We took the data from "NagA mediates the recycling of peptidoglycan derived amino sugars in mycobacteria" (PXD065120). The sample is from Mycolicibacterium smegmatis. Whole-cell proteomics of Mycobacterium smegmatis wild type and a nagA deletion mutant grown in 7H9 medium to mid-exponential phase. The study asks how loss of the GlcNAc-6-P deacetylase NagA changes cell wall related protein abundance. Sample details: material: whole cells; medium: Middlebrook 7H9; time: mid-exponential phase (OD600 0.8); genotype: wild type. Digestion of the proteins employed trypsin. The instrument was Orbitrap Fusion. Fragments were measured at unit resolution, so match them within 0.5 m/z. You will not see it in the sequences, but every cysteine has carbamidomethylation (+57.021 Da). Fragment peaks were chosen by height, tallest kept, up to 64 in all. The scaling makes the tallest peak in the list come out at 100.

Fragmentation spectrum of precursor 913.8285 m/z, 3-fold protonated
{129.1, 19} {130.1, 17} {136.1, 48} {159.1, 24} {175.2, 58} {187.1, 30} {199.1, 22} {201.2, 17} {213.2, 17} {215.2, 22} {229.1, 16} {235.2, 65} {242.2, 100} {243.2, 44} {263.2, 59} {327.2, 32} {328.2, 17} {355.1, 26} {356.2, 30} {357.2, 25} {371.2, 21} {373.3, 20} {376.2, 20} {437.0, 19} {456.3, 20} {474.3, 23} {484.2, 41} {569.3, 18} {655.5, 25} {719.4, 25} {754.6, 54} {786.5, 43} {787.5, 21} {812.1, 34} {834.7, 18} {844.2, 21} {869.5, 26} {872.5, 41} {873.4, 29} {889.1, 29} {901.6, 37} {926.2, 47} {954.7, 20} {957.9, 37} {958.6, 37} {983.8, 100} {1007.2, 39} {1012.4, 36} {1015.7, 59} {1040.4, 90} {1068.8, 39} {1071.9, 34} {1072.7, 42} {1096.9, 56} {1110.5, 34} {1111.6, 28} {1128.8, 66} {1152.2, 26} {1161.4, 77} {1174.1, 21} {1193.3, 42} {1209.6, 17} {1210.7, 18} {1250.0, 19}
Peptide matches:
1) AGLIELLDIDDIQAQAILDM(ox)QLRR (prob. 99%)
Molecular formula: C118H203N33O39S | Theoretical neutral mass: 2738.4637 Da | Share of listed intensity explained: 30% | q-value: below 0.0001 | Species: Mycolicibacterium smegmatis | Residues the ladder does not order: A1-G2, I12-I17, L18-D19, M20-R23
Ions assigned:
{129.1, 19}(b2) {130.1, 17}(?) {136.1, 48}(?) {159.1, 24}(?) {175.2, 58}(y1) {187.1, 30}(?) {199.1, 22}(?) {201.2, 17}(?) {213.2, 17}(?) {215.2, 22}(?) {229.1, 16}(?) {235.2, 65}(?) {242.2, 100}(b3) {243.2, 44}(?) {263.2, 59}(?) {327.2, 32}(?) {328.2, 17}(?) {355.1, 26}(b4) {356.2, 30}(?) {357.2, 25}(?) {371.2, 21}(?) {373.3, 20}(?) {376.2, 20}(?) {437.0, 19}(?) {456.3, 20}(a5) {474.3, 23}(y7 2+) {484.2, 41}(b5) {569.3, 18}(?) {655.5, 25}(?) {719.4, 25}(y5) {754.6, 54}(?) {786.5, 43}(y13 2+) {787.5, 21}(?) {812.1, 34}(?) {834.7, 18}(?) {844.2, 21}(y14 2+) {869.5, 26}(?) {872.5, 41}(?) {873.4, 29}(?) {889.1, 29}(?) {901.6, 37}(y15 2+) {926.2, 47}(?) {954.7, 20}(?) {957.9, 37}(y16 2+) {958.6, 37}(?) {983.8, 100}(?) {1007.2, 39}(?) {1012.4, 36}(?) {1015.7, 59}(y17 2+) {1040.4, 90}(?) {1068.8, 39}(?) {1071.9, 34}(y18 2+) {1072.7, 42}(?) {1096.9, 56}(?) {1110.5, 34}(?) {1111.6, 28}(?) {1128.8, 66}(y19 2+) {1152.2, 26}(?) {1161.4, 77}(?) {1174.1, 21}(?) {1193.3, 42}(y20 2+) {1209.6, 17}(?) {1210.7, 18}(?) {1250.0, 19}(y21 2+)